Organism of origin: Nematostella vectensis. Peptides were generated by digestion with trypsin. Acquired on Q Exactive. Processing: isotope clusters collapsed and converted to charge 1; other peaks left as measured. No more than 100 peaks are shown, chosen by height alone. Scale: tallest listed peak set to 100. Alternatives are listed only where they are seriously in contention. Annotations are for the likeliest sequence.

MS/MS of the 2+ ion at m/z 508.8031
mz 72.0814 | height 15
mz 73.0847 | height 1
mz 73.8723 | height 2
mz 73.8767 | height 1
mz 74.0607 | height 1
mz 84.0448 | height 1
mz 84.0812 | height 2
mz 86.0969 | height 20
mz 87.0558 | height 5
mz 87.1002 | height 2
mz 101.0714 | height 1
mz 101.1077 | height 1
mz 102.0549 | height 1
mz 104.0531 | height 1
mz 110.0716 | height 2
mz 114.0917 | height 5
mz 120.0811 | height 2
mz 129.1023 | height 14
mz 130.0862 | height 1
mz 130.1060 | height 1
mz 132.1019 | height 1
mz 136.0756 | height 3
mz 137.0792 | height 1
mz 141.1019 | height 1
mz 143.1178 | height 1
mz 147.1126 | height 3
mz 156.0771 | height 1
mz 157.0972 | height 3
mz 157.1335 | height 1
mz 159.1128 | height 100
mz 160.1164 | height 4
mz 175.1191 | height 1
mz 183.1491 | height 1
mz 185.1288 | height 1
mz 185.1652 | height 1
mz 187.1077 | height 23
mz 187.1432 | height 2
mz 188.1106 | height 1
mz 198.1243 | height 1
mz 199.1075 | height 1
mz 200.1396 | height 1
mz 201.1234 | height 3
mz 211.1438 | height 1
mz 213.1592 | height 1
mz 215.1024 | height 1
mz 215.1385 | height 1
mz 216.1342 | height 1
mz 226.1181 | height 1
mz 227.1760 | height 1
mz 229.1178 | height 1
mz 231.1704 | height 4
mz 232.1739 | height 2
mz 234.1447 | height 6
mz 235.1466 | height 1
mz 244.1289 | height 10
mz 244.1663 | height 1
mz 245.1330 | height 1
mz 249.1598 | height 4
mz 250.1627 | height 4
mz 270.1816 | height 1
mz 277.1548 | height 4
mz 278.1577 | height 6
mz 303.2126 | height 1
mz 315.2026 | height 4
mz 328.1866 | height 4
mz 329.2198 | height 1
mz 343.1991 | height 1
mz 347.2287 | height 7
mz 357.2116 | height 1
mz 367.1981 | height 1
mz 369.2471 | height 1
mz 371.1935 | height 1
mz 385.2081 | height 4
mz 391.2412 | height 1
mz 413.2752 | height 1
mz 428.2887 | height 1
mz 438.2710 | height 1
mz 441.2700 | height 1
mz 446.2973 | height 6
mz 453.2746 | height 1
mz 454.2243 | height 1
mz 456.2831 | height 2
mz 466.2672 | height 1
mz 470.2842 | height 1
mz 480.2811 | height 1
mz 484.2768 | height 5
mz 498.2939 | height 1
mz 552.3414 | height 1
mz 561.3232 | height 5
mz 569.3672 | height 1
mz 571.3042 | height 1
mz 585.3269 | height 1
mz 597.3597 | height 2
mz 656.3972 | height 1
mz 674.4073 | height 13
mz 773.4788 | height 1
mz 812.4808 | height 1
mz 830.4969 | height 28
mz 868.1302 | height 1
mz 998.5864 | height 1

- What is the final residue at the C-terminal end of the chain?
  K, that is, lysine.

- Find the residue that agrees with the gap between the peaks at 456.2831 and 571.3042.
  The separation is 115.0211, consistent with aspartate (D) at residue mass 115.0269.

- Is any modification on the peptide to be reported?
  Nope.

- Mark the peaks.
    147.11 y1
  234.14 y2
  347.23 y3
  446.30 y4
  561.32 y5
  674.41 y6
  773.48 y7
  830.50 y8
  187.11 b2
  244.13 b3
  343.20 b4
  456.28 b5
  571.30 b6
  129.10 y1-H2O
  130.09 y1-NH3
  329.22 y3-H2O
  428.29 y4-H2O
  656.40 y6-H2O
  812.48 y8-H2O
  226.12 b3-H2O
  438.27 b5-H2O
  159.11 a2
  216.13 a3
  315.20 a4
  157.10 int VG
  185.17 int VL-CO
  201.12 int LS
  213.16 int VL
  215.10 int DV
  229.12 int LD
  270.18 int GVL
  328.19 int VLD
  369.25 int VGVL
  385.21 int GVLD
  441.27 int LDVL
  72.08 imm. V
  84.08 imm. K-NH3
  86.10 imm. L/I
  101.11 imm. K
  73.08 imm. V iso1
  87.10 imm. L/I iso1
  130.11 y1-H2O iso1
  160.12 a2 iso1
  188.11 b2 iso1
  235.15 y2 iso1
  245.13 b3 iso1

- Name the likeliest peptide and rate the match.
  {"SVGVLDVLSK": 0.99}

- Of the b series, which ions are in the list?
  b2, b3, b4, b5 and b6.